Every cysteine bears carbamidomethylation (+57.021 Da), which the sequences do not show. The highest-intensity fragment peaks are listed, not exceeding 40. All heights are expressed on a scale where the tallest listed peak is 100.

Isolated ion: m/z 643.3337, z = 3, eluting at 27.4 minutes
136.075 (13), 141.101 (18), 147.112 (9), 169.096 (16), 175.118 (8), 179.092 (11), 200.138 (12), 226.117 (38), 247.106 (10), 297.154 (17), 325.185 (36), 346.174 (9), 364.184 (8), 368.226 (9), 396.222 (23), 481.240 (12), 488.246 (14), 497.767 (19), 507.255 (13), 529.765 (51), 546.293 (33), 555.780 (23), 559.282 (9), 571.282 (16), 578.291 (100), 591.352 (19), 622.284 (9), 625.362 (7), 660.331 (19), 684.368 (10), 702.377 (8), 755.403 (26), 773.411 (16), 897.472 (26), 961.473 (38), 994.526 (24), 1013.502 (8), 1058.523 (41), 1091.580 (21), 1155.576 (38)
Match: APQVYTIPPPK(glut)EQM(ox)AK
How sure: 0.90
Modifications: glutarylation on K11 and oxidation on M14
Mass error: +1.6 ppm
Intensity explained: 70%
Bond coverage: 10 of 15
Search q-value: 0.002
Residues the ladder does not order: A1-P2, P10-K11, E12-A15
Fragment assignments: immonium Y at 136.075 | a2 at 141.101 | y1 at 147.112 | b2 at 169.096 | y2-H2O at 200.138 | int. PQ at 226.117 | b3 at 297.154 | int. PQV at 325.185 | int. VYT-H2O at 346.174 | int. VYT at 364.184 | a4 at 368.226 | b4 at 396.222 | y7++ at 481.240 | int. PQVY at 488.246 | y8++ at 529.765 | b5 at 559.282 | y9++ at 578.291 | y5 at 622.284 | b6 at 660.331 | int. PQVYTI at 702.377 | b7-H2O at 755.403 | b7 at 773.411 | y7 at 961.473 | y8 at 1058.523 | y9 at 1155.576

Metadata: Proteins were proteolysed with trypsin. Acquisition: HCD on Q Exactive.